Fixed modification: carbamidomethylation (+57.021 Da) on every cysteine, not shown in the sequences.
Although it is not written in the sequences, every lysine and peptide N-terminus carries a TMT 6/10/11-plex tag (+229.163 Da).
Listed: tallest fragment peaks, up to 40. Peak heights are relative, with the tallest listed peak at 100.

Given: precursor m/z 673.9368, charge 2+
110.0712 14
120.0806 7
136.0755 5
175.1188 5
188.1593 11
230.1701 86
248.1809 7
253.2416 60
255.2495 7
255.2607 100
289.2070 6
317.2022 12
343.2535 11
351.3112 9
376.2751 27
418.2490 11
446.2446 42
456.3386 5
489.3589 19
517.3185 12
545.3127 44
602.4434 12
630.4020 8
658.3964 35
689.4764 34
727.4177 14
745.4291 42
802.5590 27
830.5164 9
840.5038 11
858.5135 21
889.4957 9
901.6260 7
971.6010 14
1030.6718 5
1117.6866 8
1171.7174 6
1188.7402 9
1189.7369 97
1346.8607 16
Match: SDLLSLLK [99%]
Modifications: only the fixed ones
Chemical formula: C56[13C]8H113N11[15N]2O17
Calculated monoisotopic mass: 1345.8586 Da
Mass error: +0.3 ppm
Explained intensity: 51%
Observed mass: 1345.859 Da
What each peak is:
* 230.17 = whole tag
* 289.21 = a1
* 317.20 = b1
* 376.28 = y1
* 489.36 = y2
* 517.32 = a3
* 545.31 = b3
* 602.44 = y3
* 630.40 = a4
* 658.40 = b4
* 689.48 = y4
* 727.42 = b5-H2O
* 745.43 = b5
* 802.56 = y5
* 830.52 = a6
* 840.50 = b6-H2O
* 858.51 = b6
* 971.60 = b7
* 1030.67 = y7
* 1346.86 = prec

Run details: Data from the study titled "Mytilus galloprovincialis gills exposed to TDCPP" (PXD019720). Sample origin: Mytilus galloprovincialis. Experimental condition: run type: fraction series; material: gills; mixed conditions: control, solvent control (acetone) and TDCPP 10 µg/L at 7 and 28 days; extract: high pH reversed-phase peptide fraction; fraction: fraction 7. The peptides result from digestion with trypsin. The mass spectrometer used for acquisition was LTQ Orbitrap Elite.